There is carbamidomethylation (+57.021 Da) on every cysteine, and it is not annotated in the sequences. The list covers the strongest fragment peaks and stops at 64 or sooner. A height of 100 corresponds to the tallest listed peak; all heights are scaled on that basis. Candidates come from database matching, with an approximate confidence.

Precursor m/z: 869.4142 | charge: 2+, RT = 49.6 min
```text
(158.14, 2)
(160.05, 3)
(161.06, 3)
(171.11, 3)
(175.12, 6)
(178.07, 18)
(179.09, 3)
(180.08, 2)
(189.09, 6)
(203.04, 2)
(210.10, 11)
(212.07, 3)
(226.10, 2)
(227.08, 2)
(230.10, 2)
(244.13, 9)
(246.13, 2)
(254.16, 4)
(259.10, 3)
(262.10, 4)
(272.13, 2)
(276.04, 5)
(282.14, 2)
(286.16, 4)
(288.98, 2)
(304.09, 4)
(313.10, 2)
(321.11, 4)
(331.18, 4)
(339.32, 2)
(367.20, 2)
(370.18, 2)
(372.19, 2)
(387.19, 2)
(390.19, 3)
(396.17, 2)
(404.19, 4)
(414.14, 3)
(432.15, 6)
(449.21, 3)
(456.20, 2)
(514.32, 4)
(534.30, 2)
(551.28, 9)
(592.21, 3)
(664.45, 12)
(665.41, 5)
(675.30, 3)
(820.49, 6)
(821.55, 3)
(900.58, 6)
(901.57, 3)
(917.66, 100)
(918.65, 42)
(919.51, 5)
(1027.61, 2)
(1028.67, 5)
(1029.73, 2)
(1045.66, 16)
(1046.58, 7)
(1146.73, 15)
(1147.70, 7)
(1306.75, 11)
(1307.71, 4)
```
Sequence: TSDQCTQPGVIFQTR, probability 0.99
Mods: only the fixed ones; Molecular formula: C72H116N22O26S; Monoisotopic mass: 1736.8152 Da; Bond coverage: 10 of 14; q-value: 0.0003
Labelled peaks: [(158.14, "y1-NH3"), (171.11, "b2-H2O"), (175.12, "y1"), (189.09, "b2"), (259.10, "y2-NH3"), (286.16, "b3-H2O"), (304.09, "b3"), (387.19, "y3-NH3"), (414.14, "b4-H2O"), (432.15, "b4"), (534.30, "y4-NH3"), (551.28, "y4"), (592.21, "b5"), (664.45, "y5"), (675.30, "b6-H2O"), (820.49, "y7"), (821.55, "y7 isotope"), (917.66, "y8"), (918.65, "y8 isotope"), (1027.61, "y9-H2O"), (1028.67, "y9-NH3"), (1029.73, "y9-NH3 isotope"), (1045.66, "y9"), (1146.73, "y10"), (1147.70, "y10 isotope"), (1306.75, "y11"), (1307.71, "y11 isotope")]

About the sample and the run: Protease: trypsin. Peptides were fragmented with HCD. Fragment tolerance: 0.5 m/z.